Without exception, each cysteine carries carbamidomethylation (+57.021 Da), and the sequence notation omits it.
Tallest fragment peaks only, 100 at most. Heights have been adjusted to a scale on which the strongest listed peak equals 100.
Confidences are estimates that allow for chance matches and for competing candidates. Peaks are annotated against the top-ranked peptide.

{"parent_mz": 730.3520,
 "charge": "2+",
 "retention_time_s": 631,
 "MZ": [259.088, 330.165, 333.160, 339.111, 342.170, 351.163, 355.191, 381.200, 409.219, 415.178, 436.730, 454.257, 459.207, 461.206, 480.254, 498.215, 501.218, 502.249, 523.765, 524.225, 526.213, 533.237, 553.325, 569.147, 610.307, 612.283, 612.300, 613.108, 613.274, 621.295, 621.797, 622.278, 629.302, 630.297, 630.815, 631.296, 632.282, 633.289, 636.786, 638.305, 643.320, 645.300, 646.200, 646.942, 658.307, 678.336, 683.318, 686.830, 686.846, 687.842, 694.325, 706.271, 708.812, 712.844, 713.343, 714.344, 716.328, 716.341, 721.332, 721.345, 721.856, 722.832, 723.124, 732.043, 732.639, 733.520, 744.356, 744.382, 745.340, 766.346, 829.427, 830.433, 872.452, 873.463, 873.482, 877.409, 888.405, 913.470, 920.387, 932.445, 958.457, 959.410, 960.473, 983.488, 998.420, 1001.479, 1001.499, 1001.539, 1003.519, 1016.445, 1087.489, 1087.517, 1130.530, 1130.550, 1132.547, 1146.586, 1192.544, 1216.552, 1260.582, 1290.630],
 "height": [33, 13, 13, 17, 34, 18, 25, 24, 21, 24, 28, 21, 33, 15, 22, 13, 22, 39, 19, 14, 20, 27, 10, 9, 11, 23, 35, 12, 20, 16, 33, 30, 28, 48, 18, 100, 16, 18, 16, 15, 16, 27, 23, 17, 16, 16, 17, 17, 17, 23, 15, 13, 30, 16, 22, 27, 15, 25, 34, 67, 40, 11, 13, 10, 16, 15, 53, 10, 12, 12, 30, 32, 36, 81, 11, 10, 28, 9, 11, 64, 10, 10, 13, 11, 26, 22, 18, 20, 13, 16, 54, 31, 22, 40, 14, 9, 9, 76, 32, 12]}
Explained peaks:
502.249  y4
631.296  y5 +E
744.382  y6 +I
1001.499  y8 +EK
1130.550  y9 +E
630.297  y10(2+) +E
686.846  y11(2+) +L
330.165  b3 +SLE
459.207  b4 +E
716.341  b6 +EK
829.427  b7 +I
958.457  b8 +E
1087.517  b9 +E
1216.552  b10 +E
355.191  y3-H2O
613.274  y5-H2O
983.488  y8-H2O
621.295  y10-H2O(2+)
621.797  y10-NH3(2+)
678.336  y11-NH3(2+)
721.345  prec-H2O(2+)
721.856  prec-NH3(2+)
501.218  internal LEEE
Candidates, best first: {"SLEEEKIEEEPK": "99%"}
Share of listed intensity explained: 31%
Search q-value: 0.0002
Neutral mass: 1458.689 Da
Order not shown by the fragments: E5-K6, P11-K12

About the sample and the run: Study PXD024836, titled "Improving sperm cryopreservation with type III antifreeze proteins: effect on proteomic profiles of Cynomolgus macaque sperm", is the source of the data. Experimental condition: organism: Macaca fascicularis; material: sperm. Cleavage enzyme: trypsin. Acquisition instrument: timsTOF Pro.